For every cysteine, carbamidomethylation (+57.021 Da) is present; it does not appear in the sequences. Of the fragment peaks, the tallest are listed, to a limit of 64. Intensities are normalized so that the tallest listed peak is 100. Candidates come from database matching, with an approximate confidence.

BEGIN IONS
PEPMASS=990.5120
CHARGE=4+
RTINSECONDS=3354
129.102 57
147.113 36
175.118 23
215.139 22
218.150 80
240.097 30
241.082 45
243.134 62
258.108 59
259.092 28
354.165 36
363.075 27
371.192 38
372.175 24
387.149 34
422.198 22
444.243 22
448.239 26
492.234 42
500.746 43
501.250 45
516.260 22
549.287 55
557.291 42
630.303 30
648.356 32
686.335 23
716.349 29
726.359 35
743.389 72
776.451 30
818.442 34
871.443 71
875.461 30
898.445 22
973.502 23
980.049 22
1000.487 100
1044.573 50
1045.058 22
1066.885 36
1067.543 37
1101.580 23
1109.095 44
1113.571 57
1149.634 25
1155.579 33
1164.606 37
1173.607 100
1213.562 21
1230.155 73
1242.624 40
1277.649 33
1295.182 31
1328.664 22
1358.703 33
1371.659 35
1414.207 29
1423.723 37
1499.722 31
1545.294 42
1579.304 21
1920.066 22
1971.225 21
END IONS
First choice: KMQQNIQELEEQLEEEESARQKLQLEKVTTEAK with an M+1 precursor
Confidence in the match: fairly high
Lower-ranked matches: nothing close
Formula: C166H281N47O62S; Calculated monoisotopic mass: 3957.0001 Da; Matched intensity: 75%; Cleavages seen: 19 of 32; Source protein: Myosin-9 (MYH9, P35579); Taxon: Homo sapiens; Order not fixed by the main ion series: K1-Q4, E17-E26, T30-E31
Matched peaks: y20^2 = 1173.607; b8 = 1000.487; y2 = 218.150; y21^2 = 1230.155; b6 = 743.389; b7 = 871.443; int. EL = 243.134; int. QE = 258.108; y1-H2O = 129.102; b9 = 1113.571; y5 = 549.287; y18^2 = 1044.573; b8^2 M+1 = 501.250; int. EE-H2O = 241.082; y19^2 = 1109.095; b8^2 = 500.746; b9^2 = 557.291; b8-NH3^2 = 492.234; b10 = 1242.624; int. IQE = 371.192; y20-H2O^2 = 1164.606; int. ELE-H2O = 354.165; y1 = 147.113; b6-NH3 = 726.359; b11 = 1371.659; int. EEQ = 387.149; y23^2 = 1358.703; y6 = 648.356; b12 = 1499.722; b5 = 630.303; y7 = 776.451; int. QE-H2O = 240.097; y24-H2O^2 = 1414.207; int. EE = 259.092; y4 = 448.239; int. ELE = 372.175; b11^2 = 686.335; y17^2 = 980.049; y8-H2O^2 = 444.243; b4 = 516.260; int. EL-CO = 215.139; b20-NH3^2 = 1213.562

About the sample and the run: Sample source (organism): Homo sapiens. The enzyme used for digestion was trypsin. Dissociation method: HCD.